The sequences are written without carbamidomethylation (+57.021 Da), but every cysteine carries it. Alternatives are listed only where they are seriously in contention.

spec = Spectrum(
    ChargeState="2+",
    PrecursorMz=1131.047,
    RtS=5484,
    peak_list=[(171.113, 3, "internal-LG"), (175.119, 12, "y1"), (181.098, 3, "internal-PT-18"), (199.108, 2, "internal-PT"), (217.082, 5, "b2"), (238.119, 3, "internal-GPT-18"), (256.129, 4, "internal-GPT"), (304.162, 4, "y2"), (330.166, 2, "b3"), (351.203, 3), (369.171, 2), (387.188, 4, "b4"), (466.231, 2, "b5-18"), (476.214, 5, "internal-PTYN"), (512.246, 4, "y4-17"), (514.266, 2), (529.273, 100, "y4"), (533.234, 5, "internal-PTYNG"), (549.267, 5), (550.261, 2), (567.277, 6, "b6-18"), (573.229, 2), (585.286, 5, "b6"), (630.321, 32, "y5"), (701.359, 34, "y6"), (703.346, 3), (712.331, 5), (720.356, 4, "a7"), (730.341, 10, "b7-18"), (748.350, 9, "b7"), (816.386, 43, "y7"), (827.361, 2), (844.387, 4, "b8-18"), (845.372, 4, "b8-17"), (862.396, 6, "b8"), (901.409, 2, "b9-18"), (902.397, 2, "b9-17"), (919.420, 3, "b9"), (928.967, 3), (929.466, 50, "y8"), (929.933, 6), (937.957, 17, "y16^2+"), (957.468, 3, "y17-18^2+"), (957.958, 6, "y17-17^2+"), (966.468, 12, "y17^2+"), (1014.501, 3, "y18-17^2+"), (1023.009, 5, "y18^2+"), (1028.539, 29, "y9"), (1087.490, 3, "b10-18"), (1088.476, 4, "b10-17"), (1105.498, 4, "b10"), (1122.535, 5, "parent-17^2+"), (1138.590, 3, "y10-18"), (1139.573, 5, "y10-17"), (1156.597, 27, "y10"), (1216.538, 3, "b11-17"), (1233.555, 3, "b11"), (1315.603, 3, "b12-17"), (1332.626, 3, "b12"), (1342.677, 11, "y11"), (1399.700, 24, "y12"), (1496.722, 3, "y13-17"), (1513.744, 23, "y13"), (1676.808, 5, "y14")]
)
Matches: {"TDLGPTYNGWQVLDATPQER": 0.99}
Mods: none | Calculated monoisotopic mass: 2260.0760 Da | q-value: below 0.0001

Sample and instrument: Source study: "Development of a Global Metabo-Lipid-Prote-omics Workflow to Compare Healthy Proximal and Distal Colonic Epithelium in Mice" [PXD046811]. Material from Mus musculus was analysed. Digestion was done with trypsin. Acquisition details: instrument Q Exactive HF-X, fragmentation HCD.